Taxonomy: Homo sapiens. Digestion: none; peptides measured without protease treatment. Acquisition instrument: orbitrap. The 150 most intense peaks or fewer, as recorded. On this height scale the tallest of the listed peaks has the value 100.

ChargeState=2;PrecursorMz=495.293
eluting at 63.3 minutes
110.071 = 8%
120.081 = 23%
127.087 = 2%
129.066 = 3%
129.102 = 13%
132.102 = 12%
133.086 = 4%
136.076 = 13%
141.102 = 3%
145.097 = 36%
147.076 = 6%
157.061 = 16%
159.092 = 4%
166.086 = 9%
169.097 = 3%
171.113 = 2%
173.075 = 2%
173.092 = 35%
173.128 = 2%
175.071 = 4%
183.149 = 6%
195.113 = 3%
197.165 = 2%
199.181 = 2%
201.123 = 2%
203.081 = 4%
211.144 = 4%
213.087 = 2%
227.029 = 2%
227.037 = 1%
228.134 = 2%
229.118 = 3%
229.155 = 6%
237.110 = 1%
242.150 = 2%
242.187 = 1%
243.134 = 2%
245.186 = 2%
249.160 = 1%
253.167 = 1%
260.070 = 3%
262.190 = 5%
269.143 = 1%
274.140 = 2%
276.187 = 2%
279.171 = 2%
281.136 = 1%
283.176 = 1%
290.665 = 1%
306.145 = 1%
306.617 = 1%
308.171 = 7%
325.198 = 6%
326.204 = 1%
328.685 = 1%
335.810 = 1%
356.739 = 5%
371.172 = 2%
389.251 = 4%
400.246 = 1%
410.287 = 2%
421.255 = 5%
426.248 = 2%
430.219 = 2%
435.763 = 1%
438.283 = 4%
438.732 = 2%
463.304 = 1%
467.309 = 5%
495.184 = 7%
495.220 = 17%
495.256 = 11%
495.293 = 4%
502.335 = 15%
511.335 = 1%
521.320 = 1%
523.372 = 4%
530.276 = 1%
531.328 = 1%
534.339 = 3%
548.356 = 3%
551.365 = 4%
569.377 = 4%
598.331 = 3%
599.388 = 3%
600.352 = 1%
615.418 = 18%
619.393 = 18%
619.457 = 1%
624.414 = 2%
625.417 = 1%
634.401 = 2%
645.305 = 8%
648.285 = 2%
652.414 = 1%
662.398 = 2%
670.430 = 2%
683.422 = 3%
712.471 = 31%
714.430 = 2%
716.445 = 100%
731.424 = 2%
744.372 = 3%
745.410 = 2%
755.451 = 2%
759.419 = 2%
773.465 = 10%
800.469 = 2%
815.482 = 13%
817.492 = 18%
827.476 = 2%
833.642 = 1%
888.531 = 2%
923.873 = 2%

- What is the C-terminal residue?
  Phenylalanine, symbol F.

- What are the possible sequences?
  * TATPARLLF	99%

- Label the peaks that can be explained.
  Imm-F = 120.081 | internal-PA-CO = 141.102 | a2 = 145.097 | y1 = 166.086 | internal-PA = 169.097 | b2 = 173.092 | b3 = 274.140 | y2 = 279.171 | b6-H2O^2 = 290.665 | internal-PAR = 325.198 | internal-PAR isotope = 326.204 | y7-H2O^2 = 400.246 | internal-TPAR = 426.248 | y8-H2O^2 = 435.763 | internal-PARL = 438.283 | prec^2 = 495.293 | y4-NH3 = 531.328 | y4 = 548.356 | internal-PARLL = 551.365 | b6 = 598.331 | y5 = 619.393 | y6 = 716.445 | y7-NH3 = 800.469 | y7 = 817.492 | y8 = 888.531

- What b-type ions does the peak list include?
  b2, b3 and b6.

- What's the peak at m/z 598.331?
  The peak at m/z 598.331 comes from b6, that is, the first 6 residues (TATPAR), charge 1+.

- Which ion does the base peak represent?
  m/z 716.445 is y6: the last 6 residues (PARLLF), charge 1+.

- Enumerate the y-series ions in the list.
  y1, y2, y4, y5, y6, y7 and y8.